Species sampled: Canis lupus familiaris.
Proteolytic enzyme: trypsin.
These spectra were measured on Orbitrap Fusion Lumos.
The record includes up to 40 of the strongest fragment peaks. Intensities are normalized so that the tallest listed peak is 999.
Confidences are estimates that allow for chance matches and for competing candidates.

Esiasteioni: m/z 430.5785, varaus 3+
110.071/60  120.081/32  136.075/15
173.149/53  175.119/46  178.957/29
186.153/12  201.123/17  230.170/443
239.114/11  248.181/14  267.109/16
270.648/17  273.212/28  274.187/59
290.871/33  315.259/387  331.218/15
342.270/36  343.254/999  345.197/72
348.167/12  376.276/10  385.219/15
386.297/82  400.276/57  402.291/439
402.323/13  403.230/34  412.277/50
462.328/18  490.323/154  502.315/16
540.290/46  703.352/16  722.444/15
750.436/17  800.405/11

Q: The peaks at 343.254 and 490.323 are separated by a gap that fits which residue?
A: The difference is 147.069, which corresponds to phenylalanine (F), residue mass 147.068.

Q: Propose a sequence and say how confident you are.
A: (tmt)-IFPYHEVR (very high, 99%)

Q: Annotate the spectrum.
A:
- 110.071: imm H
- 120.081: imm F
- 136.075: imm Y
- 175.119: y1
- 230.170: intact tag
- 239.114: int(HE-28)
- 267.109: int(HE)
- 270.648: y4^2
- 274.187: y2
- 315.259: a1
- 343.254: b1
- 385.219: y3-18
- 403.230: y3
- 462.328: a2
- 490.323: b2
- 540.290: y4
- 703.352: y5
- 722.444: a4
- 750.436: b4
- 800.405: y6

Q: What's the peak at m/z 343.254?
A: The peak at m/z 343.254 comes from b1, that is, the first residue (I), charge 1+.

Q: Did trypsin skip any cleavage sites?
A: None were missed.

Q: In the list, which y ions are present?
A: y1, y2, y3, y4, y5 and y6.

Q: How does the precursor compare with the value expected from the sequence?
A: Error in ppm: +0.4 (calculated m/z 430.5783).